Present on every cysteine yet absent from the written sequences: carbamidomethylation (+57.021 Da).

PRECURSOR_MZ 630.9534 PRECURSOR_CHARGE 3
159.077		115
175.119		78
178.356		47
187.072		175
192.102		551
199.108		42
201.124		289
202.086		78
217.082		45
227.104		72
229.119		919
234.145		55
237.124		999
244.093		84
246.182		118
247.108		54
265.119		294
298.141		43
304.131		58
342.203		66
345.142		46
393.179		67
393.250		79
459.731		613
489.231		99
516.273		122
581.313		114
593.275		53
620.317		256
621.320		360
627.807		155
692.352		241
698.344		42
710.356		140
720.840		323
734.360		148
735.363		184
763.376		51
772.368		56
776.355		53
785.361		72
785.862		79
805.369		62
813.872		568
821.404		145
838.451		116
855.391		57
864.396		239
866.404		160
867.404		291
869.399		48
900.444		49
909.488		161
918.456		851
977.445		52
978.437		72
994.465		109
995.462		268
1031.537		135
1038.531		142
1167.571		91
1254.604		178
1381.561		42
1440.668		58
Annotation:
246.182: y2
393.250: y3
581.313: y5
710.356: y6
838.451: y7
909.488: y8
1038.531: y9
1167.571: y10
1254.604: y11
627.807: y11++
1440.668: y13
720.840: y13++
785.361: y14++
813.872: y15++
864.396: y16++
265.119: b2
692.352: y6-H2O
776.355: y14-H2O++
855.391: y16-H2O++
247.108: b2-H2O
304.131: b3-H2O
237.124: a2
244.093: internal GEG
345.142: internal TGEG
785.862: y14++ isotope
Proposed sequence: YTGEGESEEAKEGMFVK
ID confidence: 0.99
Molecular formula: C81H123N19O31S
Explained intensity: 40%
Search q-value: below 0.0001
Neutral mass: 1889.838 Da
Order not shown by the fragments: G5-E6, G13-M14, V16-K17

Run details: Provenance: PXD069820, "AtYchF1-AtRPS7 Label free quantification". Sample source (organism): Arabidopsis thaliana. Sample details: material: whole seedlings; time: 11 days old. Protease: trypsin. Tandem mass spectra were obtained on Orbitrap Fusion Lumos by means of HCD fragmentation.